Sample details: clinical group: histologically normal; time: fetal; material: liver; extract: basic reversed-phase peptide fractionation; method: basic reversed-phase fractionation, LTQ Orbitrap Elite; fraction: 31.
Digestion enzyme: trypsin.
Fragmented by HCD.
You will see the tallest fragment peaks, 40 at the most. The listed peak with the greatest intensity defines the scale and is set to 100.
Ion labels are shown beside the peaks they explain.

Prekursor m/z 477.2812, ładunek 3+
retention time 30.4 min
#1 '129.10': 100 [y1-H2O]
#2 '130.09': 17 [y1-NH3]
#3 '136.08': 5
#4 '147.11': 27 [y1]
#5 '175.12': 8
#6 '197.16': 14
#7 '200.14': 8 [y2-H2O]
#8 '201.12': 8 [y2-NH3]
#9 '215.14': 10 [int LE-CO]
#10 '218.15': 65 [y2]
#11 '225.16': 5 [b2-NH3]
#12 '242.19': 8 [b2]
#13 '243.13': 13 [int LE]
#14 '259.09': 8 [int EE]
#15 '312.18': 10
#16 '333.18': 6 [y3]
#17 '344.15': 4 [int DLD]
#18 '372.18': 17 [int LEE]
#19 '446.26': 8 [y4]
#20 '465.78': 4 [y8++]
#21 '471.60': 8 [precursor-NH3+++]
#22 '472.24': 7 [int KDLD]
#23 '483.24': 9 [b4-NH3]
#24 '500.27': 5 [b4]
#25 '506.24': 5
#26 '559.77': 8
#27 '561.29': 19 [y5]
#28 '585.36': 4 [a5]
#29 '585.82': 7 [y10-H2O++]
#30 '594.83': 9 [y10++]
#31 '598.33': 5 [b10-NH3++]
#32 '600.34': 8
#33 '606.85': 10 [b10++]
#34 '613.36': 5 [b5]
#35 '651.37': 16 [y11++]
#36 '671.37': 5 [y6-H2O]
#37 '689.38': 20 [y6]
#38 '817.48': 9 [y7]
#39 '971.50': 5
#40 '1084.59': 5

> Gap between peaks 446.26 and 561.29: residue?
The residue matching the gap of 115.03 is aspartate (D), residue mass 115.03.

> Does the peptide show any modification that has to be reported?
No, none to report.

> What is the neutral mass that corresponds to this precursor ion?
Evaluating 3 × (m/z − 1.00728) gives 1428.822 Da.

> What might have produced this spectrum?
KLEEIKKDLDAK, probability 99%

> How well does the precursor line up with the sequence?
m/z (calc) = 477.2802; error = +2.1 ppm.